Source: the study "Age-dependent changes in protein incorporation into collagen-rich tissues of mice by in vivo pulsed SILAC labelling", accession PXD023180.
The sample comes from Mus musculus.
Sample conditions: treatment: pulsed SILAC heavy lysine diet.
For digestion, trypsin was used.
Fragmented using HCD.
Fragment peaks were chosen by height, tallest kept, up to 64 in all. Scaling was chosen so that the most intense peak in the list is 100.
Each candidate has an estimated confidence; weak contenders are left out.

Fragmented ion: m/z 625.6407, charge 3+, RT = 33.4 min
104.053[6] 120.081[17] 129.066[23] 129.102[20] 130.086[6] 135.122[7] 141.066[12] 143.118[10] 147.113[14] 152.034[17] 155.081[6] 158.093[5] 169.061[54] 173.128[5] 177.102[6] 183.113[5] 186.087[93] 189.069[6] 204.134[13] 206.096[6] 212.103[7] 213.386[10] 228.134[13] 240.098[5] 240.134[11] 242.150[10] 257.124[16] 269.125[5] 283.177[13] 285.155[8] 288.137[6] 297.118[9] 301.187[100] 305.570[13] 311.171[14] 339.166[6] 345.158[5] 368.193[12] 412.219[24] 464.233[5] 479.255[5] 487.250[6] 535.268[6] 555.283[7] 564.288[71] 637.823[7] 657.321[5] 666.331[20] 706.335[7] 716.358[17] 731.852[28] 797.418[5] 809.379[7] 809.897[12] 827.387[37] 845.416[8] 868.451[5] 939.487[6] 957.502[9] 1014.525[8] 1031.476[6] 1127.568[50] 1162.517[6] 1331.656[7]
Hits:
1) GQAGVMGFP[Oxidation]GP[Oxidation]KGTAGEPGK - favoured
Measured neutral mass: 1873.900 Da
Peaks accounted for: immonium M (104.053), immonium F (120.081), internal-AG (129.066), y(1)-H2O (129.102), y(1)-NH3 (130.086), y(1) (147.113), internal-PG (155.081), a(2) (158.093), b(2)-NH3 (169.061), b(2) (186.087), internal-MG (189.069), y(2) (204.134), internal-AGV (228.134), b(3)-NH3 (240.098), internal-P[Oxidation]K (242.150), b(3) (257.124), y(3)-H2O (283.177), internal-GVM (288.137), b(4)-NH3 (297.118), y(3) (301.187), internal-GVMG (345.158), y(4)-H2O (412.219), y(10)++ (479.255), y(5) (487.250), y(12)-H2O++ (555.283), y(12)++ (564.288), y(13)++ (637.823), y(14)-H2O++ (657.321), y(14)++ (666.331), y(8) (716.358), y(15)++ (731.852), y(17)++ (809.897), b(18)-H2O++ (827.387), y(18)++ (845.416), y(10)-H2O (939.487), y(10) (957.502), y(11) (1014.525), y(12) (1127.568), y(14) (1331.656)